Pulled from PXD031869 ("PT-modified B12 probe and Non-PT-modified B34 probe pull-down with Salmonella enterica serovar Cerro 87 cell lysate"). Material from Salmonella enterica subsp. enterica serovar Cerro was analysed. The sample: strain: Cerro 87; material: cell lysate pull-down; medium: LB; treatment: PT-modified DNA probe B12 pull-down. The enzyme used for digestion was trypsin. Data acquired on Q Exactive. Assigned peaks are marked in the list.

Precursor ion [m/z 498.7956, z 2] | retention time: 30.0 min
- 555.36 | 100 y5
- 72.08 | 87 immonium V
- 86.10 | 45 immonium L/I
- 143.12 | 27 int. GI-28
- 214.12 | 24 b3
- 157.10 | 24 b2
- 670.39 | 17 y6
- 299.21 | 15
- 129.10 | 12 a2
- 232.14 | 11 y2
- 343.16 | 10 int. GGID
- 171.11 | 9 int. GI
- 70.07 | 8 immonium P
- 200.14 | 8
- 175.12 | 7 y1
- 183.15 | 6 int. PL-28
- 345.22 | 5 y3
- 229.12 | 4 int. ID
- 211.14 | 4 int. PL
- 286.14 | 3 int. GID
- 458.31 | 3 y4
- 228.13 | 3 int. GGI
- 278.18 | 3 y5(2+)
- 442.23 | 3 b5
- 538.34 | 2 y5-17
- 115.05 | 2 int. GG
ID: VGGIDPLIGR
Chance of being right: 99%
Could also be: none
Chemical formula: C44H77N13O13
Calculated mass: 995.5764 Da
Precursor error: +0.3 ppm
Bonds covered: 8 of 9
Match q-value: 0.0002